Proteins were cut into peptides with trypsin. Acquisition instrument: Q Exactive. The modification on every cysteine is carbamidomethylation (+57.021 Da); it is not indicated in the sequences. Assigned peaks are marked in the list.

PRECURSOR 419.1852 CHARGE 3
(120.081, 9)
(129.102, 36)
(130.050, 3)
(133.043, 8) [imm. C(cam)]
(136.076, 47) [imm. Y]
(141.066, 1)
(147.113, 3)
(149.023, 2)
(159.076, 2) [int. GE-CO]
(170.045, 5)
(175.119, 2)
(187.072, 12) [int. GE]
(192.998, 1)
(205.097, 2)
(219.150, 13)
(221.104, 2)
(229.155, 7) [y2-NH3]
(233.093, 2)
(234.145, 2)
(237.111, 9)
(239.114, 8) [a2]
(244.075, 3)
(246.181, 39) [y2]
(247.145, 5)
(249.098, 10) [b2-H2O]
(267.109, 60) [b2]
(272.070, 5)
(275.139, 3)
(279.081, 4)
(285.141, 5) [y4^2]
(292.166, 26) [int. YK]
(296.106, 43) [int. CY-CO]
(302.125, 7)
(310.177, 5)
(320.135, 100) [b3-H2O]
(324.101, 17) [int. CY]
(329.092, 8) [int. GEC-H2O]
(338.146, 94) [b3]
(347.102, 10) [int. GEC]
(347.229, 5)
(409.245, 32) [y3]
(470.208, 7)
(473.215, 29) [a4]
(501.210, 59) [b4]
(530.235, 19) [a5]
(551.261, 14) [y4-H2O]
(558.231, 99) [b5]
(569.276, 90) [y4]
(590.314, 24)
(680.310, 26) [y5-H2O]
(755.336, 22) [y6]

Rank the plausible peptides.
HEAYGECYKV
P(correct): 0.99

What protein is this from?
Collagen alpha-2(VI) chain (COL6A2, P12110), residues 240 to 249.

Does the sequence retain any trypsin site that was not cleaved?
Number missed: 1, directly after K9.

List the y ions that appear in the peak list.
y2, y3, y4 and y6.

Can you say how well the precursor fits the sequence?
-0.1 ppm, based on a calculated m/z of 419.1853.